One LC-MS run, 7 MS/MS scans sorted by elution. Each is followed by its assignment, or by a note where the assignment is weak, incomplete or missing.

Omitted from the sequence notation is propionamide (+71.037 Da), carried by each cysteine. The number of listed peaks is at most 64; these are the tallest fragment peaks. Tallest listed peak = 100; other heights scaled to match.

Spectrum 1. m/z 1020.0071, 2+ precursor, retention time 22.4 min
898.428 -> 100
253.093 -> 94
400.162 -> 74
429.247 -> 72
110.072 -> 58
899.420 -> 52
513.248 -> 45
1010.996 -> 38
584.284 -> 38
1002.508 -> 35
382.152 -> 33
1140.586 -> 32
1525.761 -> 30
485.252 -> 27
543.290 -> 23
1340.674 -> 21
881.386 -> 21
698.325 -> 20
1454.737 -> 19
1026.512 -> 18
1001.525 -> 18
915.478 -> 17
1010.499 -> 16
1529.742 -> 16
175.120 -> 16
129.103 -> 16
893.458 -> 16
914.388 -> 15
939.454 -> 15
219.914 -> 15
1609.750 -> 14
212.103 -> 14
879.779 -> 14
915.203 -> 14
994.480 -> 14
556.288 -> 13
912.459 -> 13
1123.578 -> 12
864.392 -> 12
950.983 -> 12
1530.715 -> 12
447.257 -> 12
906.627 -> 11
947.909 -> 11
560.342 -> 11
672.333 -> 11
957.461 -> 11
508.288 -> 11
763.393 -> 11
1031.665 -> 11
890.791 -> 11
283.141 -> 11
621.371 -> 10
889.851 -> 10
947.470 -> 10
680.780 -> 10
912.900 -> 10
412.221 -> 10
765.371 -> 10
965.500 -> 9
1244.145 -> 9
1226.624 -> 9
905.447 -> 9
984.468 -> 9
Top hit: HDFIANGGSLKPEENPNAK with an M+1 precursor, probability 99%
Mods: none | Monoisotopic mass: 2036.9916 Da | Intensity explained: 67% | Bonds covered: 12 of 18
Annotation:
110.072: H immonium
129.103: y(1)-H2O
212.103: internal NP
253.093: b(2)
283.141: internal PNA
382.152: b(3)-H2O
400.162: b(3)
412.221: y(4)-NH3
429.247: y(4)
485.252: a(4)
513.248: b(4)
543.290: y(5)
556.288: a(5)
584.284: b(5)
672.333: y(6)
698.325: b(6)
763.393: y(15)++
881.386: b(9)-H2O
893.458: y(17)++
898.428: y(8)
950.983: y(18)++
994.480: b(10)-H2O
1010.499: prec-H2O++
1010.996: prec-NH3++
1026.512: y(9)
1140.586: b(11)
1226.624: y(11)
1340.674: y(13)
1454.737: y(14)
1525.761: y(15)
1609.750: b(15)

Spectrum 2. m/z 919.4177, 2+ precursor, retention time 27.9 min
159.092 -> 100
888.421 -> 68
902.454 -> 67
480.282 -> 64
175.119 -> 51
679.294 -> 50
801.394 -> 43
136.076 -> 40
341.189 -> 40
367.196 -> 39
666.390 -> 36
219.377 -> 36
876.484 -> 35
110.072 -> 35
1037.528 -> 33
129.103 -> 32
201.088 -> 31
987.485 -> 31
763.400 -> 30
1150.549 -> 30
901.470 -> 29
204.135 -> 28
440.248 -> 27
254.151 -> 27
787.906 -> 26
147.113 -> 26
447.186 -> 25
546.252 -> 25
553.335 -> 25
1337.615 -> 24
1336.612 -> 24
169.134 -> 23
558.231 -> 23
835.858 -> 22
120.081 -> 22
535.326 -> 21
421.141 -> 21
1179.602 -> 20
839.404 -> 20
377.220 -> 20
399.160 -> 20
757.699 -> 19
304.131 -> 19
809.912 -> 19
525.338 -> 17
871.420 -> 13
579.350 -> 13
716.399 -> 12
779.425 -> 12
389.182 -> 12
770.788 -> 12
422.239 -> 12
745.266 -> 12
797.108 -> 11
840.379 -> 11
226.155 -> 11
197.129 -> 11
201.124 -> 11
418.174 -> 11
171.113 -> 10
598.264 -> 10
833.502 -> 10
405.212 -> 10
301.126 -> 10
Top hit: AEWNGEYVSPYAEHGK with an M+1 precursor, probability 99%
Mods: none | Monoisotopic mass: 1835.8115 Da | Intensity explained: 35% | Bonds covered: 10 of 15
Annotation:
110.072: H immonium
129.103: y(1)-H2O
136.076: Y immonium
147.113: y(1)
159.092: W immonium
201.088: b(2)
204.135: y(2)
341.189: y(3)
558.231: b(5)
598.264: internal PYAEH
801.394: y(7)
888.421: y(8)
987.485: y(9)
1150.549: y(10)
1336.612: y(12)
1337.615: y(12) 13C

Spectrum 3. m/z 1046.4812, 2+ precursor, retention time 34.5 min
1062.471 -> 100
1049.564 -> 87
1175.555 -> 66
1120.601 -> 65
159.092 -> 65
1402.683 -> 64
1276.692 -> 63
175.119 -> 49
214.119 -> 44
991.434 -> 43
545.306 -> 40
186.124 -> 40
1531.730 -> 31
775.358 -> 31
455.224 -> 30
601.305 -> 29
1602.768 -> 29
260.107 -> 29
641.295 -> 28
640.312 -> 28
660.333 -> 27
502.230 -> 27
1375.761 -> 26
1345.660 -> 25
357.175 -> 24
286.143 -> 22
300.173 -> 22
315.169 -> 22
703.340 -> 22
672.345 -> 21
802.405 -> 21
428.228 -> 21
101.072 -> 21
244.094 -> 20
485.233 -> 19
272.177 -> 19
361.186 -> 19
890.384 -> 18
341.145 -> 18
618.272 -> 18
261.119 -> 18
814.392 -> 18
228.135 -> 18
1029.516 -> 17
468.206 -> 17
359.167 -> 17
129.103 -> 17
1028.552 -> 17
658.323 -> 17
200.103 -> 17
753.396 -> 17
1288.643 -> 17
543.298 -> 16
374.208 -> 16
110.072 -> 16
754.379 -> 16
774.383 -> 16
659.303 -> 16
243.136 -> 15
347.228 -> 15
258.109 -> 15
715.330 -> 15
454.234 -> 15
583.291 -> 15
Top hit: NVTCAEGGLIATDDDALADR with an M+1 precursor, probability 90%
Mods: only the fixed ones | Monoisotopic mass: 2089.9586 Da | Intensity explained: 43% | Bonds covered: 16 of 19
Annotation:
175.119: y(1)
186.124: a(2)
214.119: b(2)
228.135: internal GGL
244.094: internal EGG
258.109: internal AEG
315.169: b(3)
357.175: internal EGGL
361.186: y(3)
545.306: y(5)
660.333: y(6)
775.358: y(7)
890.384: y(8)
991.434: y(9)
1029.516: b(10)
1062.471: y(10)
1175.555: y(11)
1288.643: y(12)
1345.660: y(13)
1402.683: y(14)
1531.730: y(15)
1602.768: y(16)

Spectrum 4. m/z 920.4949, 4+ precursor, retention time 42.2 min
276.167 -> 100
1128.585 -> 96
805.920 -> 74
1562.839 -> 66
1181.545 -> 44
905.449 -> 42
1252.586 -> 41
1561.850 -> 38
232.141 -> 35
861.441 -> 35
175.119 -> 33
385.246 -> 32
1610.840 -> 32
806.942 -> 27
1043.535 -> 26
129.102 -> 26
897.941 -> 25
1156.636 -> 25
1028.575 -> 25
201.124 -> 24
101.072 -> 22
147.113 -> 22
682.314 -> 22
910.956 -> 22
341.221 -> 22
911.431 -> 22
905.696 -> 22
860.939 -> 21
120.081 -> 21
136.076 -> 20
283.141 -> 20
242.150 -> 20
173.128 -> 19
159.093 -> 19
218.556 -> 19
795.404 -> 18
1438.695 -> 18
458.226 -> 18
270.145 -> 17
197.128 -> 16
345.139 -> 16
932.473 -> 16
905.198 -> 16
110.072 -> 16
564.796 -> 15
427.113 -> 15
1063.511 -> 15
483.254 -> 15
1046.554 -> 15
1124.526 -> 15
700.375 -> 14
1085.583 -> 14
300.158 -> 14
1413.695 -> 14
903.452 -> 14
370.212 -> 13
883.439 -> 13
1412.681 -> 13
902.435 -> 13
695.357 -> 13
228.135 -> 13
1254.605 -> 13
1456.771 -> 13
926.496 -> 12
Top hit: KTLGLTGDEQISVGGLQQLQPGQTVPVHITYADGR with an M+2 precursor, probability 85%
Mods: none | Monoisotopic mass: 3675.9220 Da | Intensity explained: 41% | Bonds covered: 12 of 34
Annotation:
101.072: Q immonium
110.072: H immonium
136.076: Y immonium
175.119: y(1)
228.135: internal GGL
232.141: y(2)
283.141: internal QPG
370.212: internal LQQ
385.246: internal TLGL
458.226: y(8)-NH3++
564.796: y(10)++
682.314: y(6)
700.375: b(14)++
795.404: y(7)
805.920: y(15)++
860.939: y(16)-H2O++
861.441: y(16)-NH3++
926.496: y(17)++
932.473: y(8)
1043.535: b(10)
1128.585: y(10)
1156.636: b(11)
1456.771: b(15)
1610.840: y(15)

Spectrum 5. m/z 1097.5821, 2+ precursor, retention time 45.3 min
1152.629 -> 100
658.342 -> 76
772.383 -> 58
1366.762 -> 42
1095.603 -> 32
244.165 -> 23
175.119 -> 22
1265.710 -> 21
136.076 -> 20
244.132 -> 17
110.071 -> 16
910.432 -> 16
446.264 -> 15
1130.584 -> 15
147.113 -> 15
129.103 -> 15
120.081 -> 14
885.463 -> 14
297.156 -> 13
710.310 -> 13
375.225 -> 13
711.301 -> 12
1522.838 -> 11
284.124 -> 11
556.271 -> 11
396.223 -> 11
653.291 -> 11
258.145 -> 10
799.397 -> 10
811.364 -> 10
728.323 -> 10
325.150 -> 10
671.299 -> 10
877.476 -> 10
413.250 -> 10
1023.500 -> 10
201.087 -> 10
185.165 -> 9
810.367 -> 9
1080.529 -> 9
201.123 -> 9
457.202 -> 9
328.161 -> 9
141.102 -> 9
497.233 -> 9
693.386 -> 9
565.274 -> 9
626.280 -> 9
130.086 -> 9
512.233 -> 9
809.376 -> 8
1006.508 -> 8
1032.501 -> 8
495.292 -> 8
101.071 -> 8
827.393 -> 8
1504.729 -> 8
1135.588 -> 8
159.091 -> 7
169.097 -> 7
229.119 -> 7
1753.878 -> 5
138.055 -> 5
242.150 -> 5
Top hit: VGNGLDDGVTIGPLINPDAVEK with an M+1 precursor, probability 99%
Mods: none | Monoisotopic mass: 2192.1325 Da | Intensity explained: 66% | Bonds covered: 14 of 21
Annotation:
129.103: a(2)
130.086: y(1)-NH3
147.113: y(1)
201.123: internal VT
229.119: internal LD
258.145: y(2)-H2O
284.124: internal PDA
328.161: b(4)
375.225: y(3)
446.264: y(4)
512.233: internal PDAVE
556.271: b(6)
653.291: b(7)-H2O
658.342: y(6)
671.299: b(7)
710.310: b(8)-H2O
711.301: b(8)-NH3
728.323: b(8)
772.383: y(7)
799.397: a(9)
809.376: b(9)-H2O
810.367: b(9)-NH3
811.364: b(9)-NH3 13C
827.393: b(9)
885.463: y(8)
910.432: b(10)-H2O
1023.500: b(11)-H2O
1080.529: b(12)-H2O
1095.603: y(10)
1135.588: y(11)-NH3
1152.629: y(11)
1265.710: y(12)
1366.762: y(13)
1522.838: y(15)

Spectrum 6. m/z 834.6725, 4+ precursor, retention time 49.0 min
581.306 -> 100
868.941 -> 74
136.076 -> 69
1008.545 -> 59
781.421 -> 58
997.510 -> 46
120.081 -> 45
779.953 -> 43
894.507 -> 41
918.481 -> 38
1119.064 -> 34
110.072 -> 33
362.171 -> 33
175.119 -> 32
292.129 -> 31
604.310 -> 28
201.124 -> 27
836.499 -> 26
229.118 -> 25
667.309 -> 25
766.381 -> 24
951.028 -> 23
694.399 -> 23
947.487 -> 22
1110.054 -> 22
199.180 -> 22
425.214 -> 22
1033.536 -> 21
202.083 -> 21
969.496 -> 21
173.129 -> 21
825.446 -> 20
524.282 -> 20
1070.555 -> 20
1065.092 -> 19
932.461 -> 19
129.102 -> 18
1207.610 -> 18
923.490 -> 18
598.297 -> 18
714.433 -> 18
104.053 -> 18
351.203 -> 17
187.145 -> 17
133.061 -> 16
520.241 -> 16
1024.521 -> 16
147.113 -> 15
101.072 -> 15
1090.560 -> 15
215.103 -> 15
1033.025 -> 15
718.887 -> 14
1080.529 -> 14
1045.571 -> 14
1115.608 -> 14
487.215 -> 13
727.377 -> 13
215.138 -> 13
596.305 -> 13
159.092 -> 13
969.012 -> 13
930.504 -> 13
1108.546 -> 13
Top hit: LDYQFVSNIGDAGTVGARPDNTM[Oxidation]LSLGVSYR with an M+3 precursor, probability 80%; else LDYQFVSNIGDAGTVGARPDN[Deamidated]TM[Oxidation]LSLGVSYR with an M+2 precursor, probability 5%
A deamidated peptide is hard to tell from a heavier isotope of the unmodified one.
Annotation, assuming the first:
101.072: Q immonium
104.053: M immonium
120.081: F immonium
136.076: Y immonium
175.119: y(1)
201.124: a(2)
229.118: b(2)
425.214: y(3)
520.241: b(4)
524.282: y(4)
581.306: y(5)
667.309: b(5)
766.381: b(6)
781.421: y(7)
894.507: y(8)
1024.521: y(9)-NH3
1080.529: b(9)

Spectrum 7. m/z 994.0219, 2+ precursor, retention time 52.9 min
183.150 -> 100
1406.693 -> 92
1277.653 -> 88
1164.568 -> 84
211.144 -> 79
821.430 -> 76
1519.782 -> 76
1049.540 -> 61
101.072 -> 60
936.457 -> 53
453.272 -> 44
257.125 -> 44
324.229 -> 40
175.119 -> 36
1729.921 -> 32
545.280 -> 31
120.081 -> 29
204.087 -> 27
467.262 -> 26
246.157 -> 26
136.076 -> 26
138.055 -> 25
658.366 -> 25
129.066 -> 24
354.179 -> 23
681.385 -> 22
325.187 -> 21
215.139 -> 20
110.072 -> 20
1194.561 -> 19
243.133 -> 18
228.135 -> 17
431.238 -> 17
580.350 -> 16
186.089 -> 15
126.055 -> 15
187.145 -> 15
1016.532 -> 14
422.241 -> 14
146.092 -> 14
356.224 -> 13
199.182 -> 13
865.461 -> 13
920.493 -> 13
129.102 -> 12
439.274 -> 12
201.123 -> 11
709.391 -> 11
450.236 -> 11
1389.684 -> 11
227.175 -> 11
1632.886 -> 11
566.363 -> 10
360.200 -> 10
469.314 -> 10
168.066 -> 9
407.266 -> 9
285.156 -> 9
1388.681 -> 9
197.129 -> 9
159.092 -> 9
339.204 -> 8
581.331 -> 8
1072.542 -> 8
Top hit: AGQPILELDLDYLNANAR with an M+1 precursor, probability 99%
Mods: none | Monoisotopic mass: 1985.0218 Da | Intensity explained: 80% | Bonds covered: 16 of 17
Annotation:
101.072: a(2)
129.066: b(2)
136.076: Y immonium
175.119: y(1)
183.150: internal PI-CO
186.089: internal GQ
199.182: internal IL-CO
211.144: internal PI
215.139: internal LE-CO
227.175: internal IL
228.135: internal LN
243.133: internal LE
246.157: y(2)
257.125: b(3)
324.229: internal PIL
339.204: internal QPI
354.179: b(4)
360.200: y(3)
431.238: y(4)
450.236: b(5)-NH3
453.272: internal PILE
467.262: b(5)
545.280: y(5)
580.350: b(6)
658.366: y(6)
681.385: internal PILELD
709.391: b(7)
821.430: y(7)
865.461: y(15)++
920.493: y(16)-H2O++
936.457: y(8)
1049.540: y(9)
1164.568: y(10)
1277.653: y(11)
1388.681: y(12)-H2O
1389.684: y(12)-H2O 13C
1406.693: y(12)
1519.782: y(13)
1729.921: y(15)

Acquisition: Cleavage enzyme: trypsin. Spectra from Q Exactive.